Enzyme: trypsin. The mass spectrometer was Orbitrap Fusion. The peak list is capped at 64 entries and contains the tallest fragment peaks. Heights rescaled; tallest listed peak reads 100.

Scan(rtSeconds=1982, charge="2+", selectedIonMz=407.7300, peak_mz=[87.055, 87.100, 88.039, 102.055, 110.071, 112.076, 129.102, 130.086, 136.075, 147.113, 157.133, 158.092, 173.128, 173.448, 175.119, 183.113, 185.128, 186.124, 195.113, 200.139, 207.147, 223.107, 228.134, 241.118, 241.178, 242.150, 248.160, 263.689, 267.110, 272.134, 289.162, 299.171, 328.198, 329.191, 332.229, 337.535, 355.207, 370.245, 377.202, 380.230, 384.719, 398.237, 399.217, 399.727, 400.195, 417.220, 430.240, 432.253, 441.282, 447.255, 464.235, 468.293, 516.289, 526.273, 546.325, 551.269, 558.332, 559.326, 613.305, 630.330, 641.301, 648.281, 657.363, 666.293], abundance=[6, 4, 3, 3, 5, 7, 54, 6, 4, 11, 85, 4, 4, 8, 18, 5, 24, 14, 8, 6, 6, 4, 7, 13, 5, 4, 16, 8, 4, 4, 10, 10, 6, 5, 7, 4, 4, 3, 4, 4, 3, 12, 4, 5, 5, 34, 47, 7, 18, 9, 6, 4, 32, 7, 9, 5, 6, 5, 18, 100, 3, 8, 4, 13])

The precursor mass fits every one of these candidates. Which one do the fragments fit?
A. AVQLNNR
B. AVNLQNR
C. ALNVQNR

C
Matching the b and y ions to the spectrum gives 4 for A, 4 for B and 8 for C.

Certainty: 0.99
Marked peaks:
- 87.06: imm N
- 157.13: a(2)
- 158.09: y(1)-NH3
- 175.12: y(1)
- 185.13: b(2)
- 200.14: int LN-CO
- 228.13: int LN
- 272.13: y(2)-NH3
- 289.16: y(2)
- 299.17: b(3)
- 370.25: a(4)
- 380.23: b(4)-H2O
- 398.24: b(4)
- 399.22: precursor-NH3^2+
- 400.20: y(3)-NH3
- 417.22: y(3)
- 516.29: y(4)
- 613.31: y(5)-NH3
- 630.33: y(5)